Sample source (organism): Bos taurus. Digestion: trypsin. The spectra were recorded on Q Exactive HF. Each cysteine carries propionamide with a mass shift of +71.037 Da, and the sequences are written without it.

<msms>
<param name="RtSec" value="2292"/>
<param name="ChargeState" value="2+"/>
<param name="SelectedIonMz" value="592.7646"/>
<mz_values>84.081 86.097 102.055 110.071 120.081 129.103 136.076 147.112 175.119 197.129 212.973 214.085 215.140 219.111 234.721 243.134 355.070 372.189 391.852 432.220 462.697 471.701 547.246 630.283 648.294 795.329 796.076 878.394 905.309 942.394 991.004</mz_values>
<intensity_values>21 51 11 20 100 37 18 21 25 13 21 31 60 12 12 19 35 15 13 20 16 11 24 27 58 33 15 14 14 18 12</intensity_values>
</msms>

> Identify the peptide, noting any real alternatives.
{"ELFM(ox)TDQER": "99%"}

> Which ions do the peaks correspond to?
175.119: y1
432.220: y3
547.246: y4
648.294: y5
795.329: y6
942.394: y7
471.701: y7++
243.134: b2
630.283: y5-H2O
878.394: y7-CH4SO
462.697: y7-H2O++
372.189: b3-H2O
102.055: a1
215.140: a2
86.097: imm(L/I)
120.081: imm(F)

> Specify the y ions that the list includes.
y1, y3, y4, y5, y6 and y7.